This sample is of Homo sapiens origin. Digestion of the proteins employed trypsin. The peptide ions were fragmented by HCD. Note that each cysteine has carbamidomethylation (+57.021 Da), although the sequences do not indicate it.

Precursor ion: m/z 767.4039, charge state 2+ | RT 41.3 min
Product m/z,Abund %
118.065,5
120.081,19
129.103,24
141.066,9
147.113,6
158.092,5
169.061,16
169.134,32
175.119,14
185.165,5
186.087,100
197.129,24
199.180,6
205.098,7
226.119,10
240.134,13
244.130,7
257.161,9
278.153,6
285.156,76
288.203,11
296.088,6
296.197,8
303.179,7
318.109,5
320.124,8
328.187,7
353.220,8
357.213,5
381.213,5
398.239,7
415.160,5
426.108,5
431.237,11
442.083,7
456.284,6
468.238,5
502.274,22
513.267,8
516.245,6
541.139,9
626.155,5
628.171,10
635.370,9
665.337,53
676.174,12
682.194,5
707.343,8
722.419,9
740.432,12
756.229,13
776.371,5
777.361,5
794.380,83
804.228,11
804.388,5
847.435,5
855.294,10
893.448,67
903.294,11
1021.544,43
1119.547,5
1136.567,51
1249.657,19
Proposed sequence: ANVLN[Deamidated]KVEYAQQR 99%
Explained intensity: 65%
Protein match: Transmembrane protein 9B (TMEM9B, Q9NQ34)
Organism: Homo sapiens
Precursor neutral mass: 1532.793 Da
Interpreted peaks: {"186.087": "b2", "794.380": "y6", "285.156": "b3", "893.448": "y7", "665.337": "y5", "1136.567": "y9", "1021.544": "y8", "502.274": "y4", "1249.657": "y10", "169.061": "b2-NH3", "175.119": "y1", "740.432": "b7", "431.237": "y3", "257.161": "a3", "722.419": "b7-H2O", "513.267": "b5", "328.187": "internal-VLN[Deamidated]", "244.130": "internal-N[Deamidated]K", "398.239": "b4", "303.179": "y2", "456.284": "internal-VLN[Deamidated]K", "357.213": "internal-LN[Deamidated]K", "1119.547": "y9-NH3", "381.213": "b4-NH3", "777.361": "y6-NH3", "158.092": "a2", "776.371": "y6-H2O"}